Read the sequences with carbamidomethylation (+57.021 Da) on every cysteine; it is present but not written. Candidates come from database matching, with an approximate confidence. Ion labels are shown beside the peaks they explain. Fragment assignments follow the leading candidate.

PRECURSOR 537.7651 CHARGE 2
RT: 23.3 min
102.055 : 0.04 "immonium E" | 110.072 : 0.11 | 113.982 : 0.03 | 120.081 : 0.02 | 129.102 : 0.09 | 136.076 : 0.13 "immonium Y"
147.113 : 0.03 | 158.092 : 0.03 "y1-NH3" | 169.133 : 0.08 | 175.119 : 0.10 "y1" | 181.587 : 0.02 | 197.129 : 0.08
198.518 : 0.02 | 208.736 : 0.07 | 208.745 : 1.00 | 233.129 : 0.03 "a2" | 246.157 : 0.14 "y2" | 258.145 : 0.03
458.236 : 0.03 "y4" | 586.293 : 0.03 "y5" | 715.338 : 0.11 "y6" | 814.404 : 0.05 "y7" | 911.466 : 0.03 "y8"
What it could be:
  YPVEQPDAR	0.99
Molecular formula: C47H71N13O16
Precursor mass error: +1.4 ppm
Bonds covered: 7 of 8
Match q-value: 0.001
Measured neutral mass: 1073.516 Da
Order taken from the database: P6-D7

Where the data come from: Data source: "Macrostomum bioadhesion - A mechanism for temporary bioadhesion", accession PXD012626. The sample comes from Macrostomum lignano. Recorded for this sample: strain: DV1; material: tail tissue; extract: deglycosylated. Digestion enzyme: trypsin. The instrument in this experiment was Q Exactive; ions were fragmented by HCD.